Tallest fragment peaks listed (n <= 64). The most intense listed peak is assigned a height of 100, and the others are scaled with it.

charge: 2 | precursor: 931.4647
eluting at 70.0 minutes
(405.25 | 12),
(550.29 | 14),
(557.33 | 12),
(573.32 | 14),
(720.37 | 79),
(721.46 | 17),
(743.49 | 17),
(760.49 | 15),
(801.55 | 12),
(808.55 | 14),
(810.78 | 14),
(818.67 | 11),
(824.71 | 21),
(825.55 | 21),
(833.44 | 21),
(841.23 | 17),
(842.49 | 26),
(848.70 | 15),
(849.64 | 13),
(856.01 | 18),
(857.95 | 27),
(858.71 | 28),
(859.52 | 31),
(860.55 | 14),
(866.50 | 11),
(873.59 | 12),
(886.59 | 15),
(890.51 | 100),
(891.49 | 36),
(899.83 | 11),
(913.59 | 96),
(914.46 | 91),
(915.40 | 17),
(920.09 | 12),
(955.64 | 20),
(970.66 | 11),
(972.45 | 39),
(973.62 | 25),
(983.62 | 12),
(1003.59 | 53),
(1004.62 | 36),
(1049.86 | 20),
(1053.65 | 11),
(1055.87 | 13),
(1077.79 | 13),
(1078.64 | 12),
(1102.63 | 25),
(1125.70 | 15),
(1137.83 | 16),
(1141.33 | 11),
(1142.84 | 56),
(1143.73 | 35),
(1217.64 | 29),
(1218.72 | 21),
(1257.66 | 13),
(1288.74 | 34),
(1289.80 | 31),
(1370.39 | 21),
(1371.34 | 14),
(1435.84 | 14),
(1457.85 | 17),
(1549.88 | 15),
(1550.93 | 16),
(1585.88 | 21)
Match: VNVNFADVLGIDEAKEE (99%)
Chemical formula: C81H128N20O30; Intensity explained: 59%; Cleavages seen: 13 of 16; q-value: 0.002; Order taken from the database: V1-V3, E13-A14
Ion assignments:
405.25	y(3)
557.33	b(5)-NH3
720.37	y(6)
721.46	y(6) iso1
743.49	b(7)-NH3
760.49	b(7)
833.44	y(7)
842.49	b(8)-NH3
857.95	b(16)++
859.52	b(8)
860.55	b(8) iso1
890.51	y(8)
891.49	y(8) iso1
955.64	b(9)-NH3
972.45	b(9)
973.62	b(9) iso1
1003.59	y(9)
1004.62	y(9) iso1
1102.63	y(10)
1125.70	b(11)-NH3
1142.84	b(11)
1143.73	b(11) iso1
1217.64	y(11)
1218.72	y(11) iso1
1257.66	b(12)
1288.74	y(12)
1289.80	y(12) iso1
1435.84	y(13)
1457.85	b(14)
1549.88	y(14)
1550.93	y(14) iso1
1585.88	b(15)

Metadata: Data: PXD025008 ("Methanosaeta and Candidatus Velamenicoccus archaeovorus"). Protease used: trypsin. For these measurements the instrument was LTQ Orbitrap Velos and fragmentation was done by CID. Fragment tolerance: 0.5 m/z.